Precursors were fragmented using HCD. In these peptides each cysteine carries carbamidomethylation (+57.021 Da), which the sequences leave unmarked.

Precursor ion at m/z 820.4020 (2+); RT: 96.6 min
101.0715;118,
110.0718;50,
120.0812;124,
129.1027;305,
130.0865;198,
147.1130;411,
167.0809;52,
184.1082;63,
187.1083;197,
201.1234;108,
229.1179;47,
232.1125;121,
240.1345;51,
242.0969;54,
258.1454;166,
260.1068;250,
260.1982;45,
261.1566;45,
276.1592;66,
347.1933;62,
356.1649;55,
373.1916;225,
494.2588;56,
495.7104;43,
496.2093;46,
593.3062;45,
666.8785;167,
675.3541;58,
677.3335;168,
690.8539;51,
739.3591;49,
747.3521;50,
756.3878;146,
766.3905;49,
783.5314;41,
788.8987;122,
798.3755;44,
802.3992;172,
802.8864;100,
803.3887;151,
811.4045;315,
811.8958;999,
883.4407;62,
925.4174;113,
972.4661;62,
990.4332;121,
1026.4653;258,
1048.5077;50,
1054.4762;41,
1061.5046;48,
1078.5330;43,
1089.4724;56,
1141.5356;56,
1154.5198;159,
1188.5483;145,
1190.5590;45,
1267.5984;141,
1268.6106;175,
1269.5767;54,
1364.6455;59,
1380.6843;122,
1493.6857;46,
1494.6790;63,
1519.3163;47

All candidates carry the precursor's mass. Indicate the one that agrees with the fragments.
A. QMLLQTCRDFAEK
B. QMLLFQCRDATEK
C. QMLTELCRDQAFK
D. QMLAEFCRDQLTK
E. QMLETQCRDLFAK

QMLLQTCRDFAEK, choice A. b and y ions with a match: 15 for A, 11 for B, 8 for C, 8 for D and 8 for E.

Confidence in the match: 99%
Peak labels:
* 101.0715 = a1
* 120.0812 = imm(F)
* 129.1027 = y1-H2O
* 130.0865 = y1-NH3
* 147.1130 = y1
* 232.1125 = a2
* 242.0969 = b2-H2O
* 258.1454 = y2-H2O
* 260.1068 = b2
* 276.1592 = y2
* 347.1933 = y3
* 356.1649 = b3-NH3
* 373.1916 = b3
* 494.2588 = y4
* 690.8539 = y11^2
* 747.3521 = b12^2
* 811.4045 = parent-H2O^2
* 811.8958 = parent-NH3^2
* 925.4174 = y7
* 1026.4653 = y8
* 1154.5198 = y9
* 1267.5984 = y10
* 1268.6106 = y10 isotope
* 1364.6455 = b11
* 1380.6843 = y11
* 1493.6857 = b12
* 1494.6790 = b12 isotope